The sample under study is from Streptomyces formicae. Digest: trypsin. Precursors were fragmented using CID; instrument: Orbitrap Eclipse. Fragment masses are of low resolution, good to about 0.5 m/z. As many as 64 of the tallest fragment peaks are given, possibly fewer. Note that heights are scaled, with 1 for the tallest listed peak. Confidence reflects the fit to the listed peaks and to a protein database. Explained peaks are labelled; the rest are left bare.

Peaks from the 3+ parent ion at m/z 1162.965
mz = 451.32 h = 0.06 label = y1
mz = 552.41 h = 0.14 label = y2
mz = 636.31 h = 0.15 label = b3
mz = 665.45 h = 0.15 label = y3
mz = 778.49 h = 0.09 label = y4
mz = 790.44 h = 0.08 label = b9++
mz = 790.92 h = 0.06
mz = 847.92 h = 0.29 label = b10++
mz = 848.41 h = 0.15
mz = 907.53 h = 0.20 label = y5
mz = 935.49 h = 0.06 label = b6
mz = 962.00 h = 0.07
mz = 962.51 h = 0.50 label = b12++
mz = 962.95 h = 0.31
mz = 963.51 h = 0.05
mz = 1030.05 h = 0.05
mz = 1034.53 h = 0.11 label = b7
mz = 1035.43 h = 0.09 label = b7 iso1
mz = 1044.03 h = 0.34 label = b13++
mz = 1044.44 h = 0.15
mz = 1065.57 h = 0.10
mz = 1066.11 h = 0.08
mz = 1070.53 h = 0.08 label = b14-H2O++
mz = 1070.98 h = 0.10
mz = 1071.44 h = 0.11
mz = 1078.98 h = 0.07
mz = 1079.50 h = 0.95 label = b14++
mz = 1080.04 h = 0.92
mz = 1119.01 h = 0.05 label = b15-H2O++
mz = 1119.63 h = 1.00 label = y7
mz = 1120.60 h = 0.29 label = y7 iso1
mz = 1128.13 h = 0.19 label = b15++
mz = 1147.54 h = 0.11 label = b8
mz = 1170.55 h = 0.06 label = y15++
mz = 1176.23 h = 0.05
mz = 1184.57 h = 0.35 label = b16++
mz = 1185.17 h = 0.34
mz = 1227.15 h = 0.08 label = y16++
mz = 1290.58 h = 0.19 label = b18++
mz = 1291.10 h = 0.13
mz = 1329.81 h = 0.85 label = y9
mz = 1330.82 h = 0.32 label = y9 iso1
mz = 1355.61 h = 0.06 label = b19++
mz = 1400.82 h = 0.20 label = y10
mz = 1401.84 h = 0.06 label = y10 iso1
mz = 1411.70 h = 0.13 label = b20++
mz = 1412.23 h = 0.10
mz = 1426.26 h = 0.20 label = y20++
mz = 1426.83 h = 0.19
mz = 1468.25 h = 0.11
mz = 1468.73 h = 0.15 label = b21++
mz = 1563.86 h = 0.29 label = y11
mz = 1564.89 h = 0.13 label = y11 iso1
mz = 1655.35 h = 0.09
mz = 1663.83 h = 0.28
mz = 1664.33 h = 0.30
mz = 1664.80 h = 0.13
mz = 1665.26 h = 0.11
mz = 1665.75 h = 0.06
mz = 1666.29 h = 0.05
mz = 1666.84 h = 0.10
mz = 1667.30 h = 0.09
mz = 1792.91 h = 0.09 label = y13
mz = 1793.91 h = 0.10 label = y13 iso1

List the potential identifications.
(tmtpro)-SEDGQNVLK(tmtpro)DNDYAPIPDEIITK(tmtpro), 99%

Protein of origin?
Phosphate-binding protein (KY5_3809, A0A291QBG6), residues 343 to 365.

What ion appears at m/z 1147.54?
The signal at m/z 1147.54 is annotated b8: the first 8 residues (SEDGQNVL), charge 1+.

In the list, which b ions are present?
b3, b6, b7, b8, b9, b10, b12, b13, b14, b15, b16, b18, b19, b20 and b21.